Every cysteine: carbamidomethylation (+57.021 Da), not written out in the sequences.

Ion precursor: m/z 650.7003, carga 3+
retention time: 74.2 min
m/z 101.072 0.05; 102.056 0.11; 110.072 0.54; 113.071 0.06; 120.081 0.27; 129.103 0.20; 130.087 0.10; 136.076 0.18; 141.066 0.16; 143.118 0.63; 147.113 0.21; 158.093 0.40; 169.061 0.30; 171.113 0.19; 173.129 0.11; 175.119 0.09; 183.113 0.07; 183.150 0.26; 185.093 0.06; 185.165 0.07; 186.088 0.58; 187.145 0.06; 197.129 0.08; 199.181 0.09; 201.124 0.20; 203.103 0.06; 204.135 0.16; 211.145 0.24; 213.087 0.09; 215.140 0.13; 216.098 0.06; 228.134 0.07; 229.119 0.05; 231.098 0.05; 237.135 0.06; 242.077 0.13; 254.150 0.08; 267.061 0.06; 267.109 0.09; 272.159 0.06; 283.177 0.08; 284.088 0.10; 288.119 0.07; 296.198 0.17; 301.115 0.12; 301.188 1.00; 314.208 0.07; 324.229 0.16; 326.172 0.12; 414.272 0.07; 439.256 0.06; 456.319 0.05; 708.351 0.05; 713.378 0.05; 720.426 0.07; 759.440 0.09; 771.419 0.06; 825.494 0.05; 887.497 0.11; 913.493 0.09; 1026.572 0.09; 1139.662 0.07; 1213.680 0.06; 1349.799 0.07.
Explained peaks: 147.113 = y1 +K, 204.135 = y2 +G, 301.188 = y3 +P, 414.272 = y4 +I, 771.419 = y7 +HGY, 1213.680 = y10 +SLK[GG], 720.426 = y12²⁺ +LI, 825.494 = y14²⁺ +PI, 186.088 = b2 +NA, 301.115 = b3 +D, 129.103 = y1-H2O, 130.087 = y1-NH3, 283.177 = y3-H2O, 169.061 = b2-NH3, 284.088 = b3-NH3, 158.093 = a2, 173.129 = int. IS-CO, 183.113 = int. IS-H2O, 183.150 = int. PI-CO, 185.093 = int. DP-CO, 201.124 = int. IS, 211.145 = int. PI, 213.087 = int. DP, 296.198 = int. LIS-H2O, 314.208 = int. LIS, 324.229 = int. PIL, 326.172 = int. DPI, 439.256 = int. DPIL, 110.072 = immonium H, 136.076 = immonium Y
Best hit: NADPILISLK[GG]HGYIPGK
Chance of being right: 99%
Formula: C89H144N24O25
Explained intensity: 62%
Backbone bonds with an ion: 9 of 16
Protein: Coronin-1C (CORO1C, Q9ULV4)
Protein positions: 382-398
Protein's organism: Homo sapiens
Measured neutral mass: 1949.079 Da
Order not shown by the fragments: N1-A2, P4-I5, S8-K10, H11-Y13

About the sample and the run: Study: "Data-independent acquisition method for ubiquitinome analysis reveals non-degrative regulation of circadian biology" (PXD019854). The sample under study is from Homo sapiens. Sample conditions: strain: U2OS; material: cells; treatment: MG132 (proteasome inhibitor); dose: 10 µM; time: 4 h; medium: DMEM with 10% fetal bovine serum; extract: diGly (K-ε-GG) antibody enrichment; fraction: pool P1. The protein sample was treated with trypsin for digestion. Acquisition: HCD on Q Exactive.